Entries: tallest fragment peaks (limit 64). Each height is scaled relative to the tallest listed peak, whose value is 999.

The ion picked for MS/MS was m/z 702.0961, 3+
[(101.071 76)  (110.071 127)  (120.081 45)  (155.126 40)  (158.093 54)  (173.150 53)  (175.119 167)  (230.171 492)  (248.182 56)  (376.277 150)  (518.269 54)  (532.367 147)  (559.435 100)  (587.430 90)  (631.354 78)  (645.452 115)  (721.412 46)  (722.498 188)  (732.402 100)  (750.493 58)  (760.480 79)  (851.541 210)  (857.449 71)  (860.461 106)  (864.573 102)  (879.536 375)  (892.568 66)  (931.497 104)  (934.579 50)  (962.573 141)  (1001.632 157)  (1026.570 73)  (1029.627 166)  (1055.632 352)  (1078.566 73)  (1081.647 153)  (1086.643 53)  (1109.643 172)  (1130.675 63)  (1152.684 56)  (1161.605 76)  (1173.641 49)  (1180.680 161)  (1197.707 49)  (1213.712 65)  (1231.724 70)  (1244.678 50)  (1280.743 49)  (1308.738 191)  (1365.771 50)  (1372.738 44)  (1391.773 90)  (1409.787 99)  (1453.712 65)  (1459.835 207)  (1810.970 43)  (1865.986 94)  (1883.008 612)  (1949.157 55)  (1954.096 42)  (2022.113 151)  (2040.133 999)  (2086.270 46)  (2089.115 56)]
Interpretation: (+229.16)-TK(+229.16)GFHTTIDIGVK(+229.16), probability 99%
Monoisotopic mass: 2103.2661 Da
Cleavages seen: 8 of 12
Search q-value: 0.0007
Species: Homo sapiens
Precursor neutral mass: 2103.266 Da
Ions assigned:
- 376.277: y_1
- 532.367: y_3
- 645.452: y_4
- 760.480: y_5
- 892.568: b_4
- 1029.627: b_5
- 1130.675: b_6
- 1231.724: b_7
- 1459.835: b_9
- 1213.712: b_7-H2O
- 721.412: b_9-H2O 2+
- 864.573: a_4
- 1001.632: a_5
- 110.071: imm. H
- 120.081: imm. F
- 230.171: whole tag

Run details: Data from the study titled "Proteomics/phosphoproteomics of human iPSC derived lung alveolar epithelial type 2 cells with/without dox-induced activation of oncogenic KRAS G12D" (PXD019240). The origin of the sample is Homo sapiens. Experimental condition: strain: iPSC line with NKX2-1 GFP and SFTPC tdTomato reporters; material: iPSC-derived alveolar epithelial type 2 cells; genotype: doxycycline-inducible KRAS G12D in AAVS1; extract: whole proteome; tmt mix: doxycycline vs vehicle. The peptides come from proteins digested with trypsin. Instrument of acquisition: Q Exactive HF-X. Multiply charged fragments may be listed at their singly charged m/z, since the data were charge-deconvoluted.